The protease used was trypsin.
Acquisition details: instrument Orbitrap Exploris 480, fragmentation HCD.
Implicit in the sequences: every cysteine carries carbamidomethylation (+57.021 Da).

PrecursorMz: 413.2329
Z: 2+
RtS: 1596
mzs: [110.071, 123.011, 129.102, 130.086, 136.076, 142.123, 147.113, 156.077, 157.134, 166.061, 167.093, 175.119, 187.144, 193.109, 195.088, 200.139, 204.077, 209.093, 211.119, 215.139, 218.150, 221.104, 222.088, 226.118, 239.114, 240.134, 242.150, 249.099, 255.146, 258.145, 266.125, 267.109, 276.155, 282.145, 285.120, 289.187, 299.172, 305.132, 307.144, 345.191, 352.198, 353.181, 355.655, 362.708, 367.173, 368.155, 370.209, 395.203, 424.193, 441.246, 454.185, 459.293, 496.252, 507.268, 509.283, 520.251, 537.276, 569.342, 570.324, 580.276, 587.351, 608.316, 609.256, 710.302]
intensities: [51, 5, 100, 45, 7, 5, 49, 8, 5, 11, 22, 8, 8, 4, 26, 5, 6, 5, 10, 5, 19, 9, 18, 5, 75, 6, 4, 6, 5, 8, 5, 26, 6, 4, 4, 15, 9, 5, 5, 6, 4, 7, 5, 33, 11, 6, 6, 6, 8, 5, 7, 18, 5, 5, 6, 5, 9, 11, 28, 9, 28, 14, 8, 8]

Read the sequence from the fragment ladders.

Precursor m/z 413.2329, charge 2+, neutral mass 824.451 Da.

For the y series, read from the C-terminus and start from water plus a proton (19.018):
y1 147.113: +128.095 = K
y2 218.150: +71.037 = A
y3 289.187: +71.037 = A
y5 459.293: +170.106 = tentatively A + V, or G + L/I, order unknown
y6 587.351: +128.058 = Q
From the last y ion to the intact peptide (MH+): 238.11 = tentatively H + T, order unknown

Reading from the N-terminal end, the b series starts at a proton (1.007):
b2 239.114: +238.107 = tentatively H + T, order unknown
b3 367.173: +128.059 = Q
b4 424.193: +57.020 = G
b5 537.276: +113.083 = L/I
b6 608.316: +71.040 = A
Final b -> MH+ less water: 199.13 = tentatively A + K, order unknown

Result: [gap 238.107]QGLAAK, incomplete where a mass is shown. Any L could be I.

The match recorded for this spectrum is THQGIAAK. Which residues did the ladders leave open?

Gap 238.107 -> TH (238.107)
The peptide's calculated mass is 824.450 Da.

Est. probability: 99%
Peak assignments: 129.102 is y1-H2O | 239.114 is b2 | 110.071 is immonium H | 147.113 is y1 | 130.086 is y1-NH3 | 362.708 is y7(2+) | 570.324 is y6-NH3 | 587.351 is y6 | 218.150 is y2 | 459.293 is y5 | 289.187 is y3 | 608.316 is b6 | 367.173 is b3 | 211.119 is a2 | 221.104 is b2-H2O | 537.276 is b5 | 299.172 is int QGI | 424.193 is b4 | 509.283 is a5 | 370.209 is int QGIA | 266.125 is int HQ | 200.139 is y2-H2O | 520.251 is b5-NH3 | 242.150 is int GIA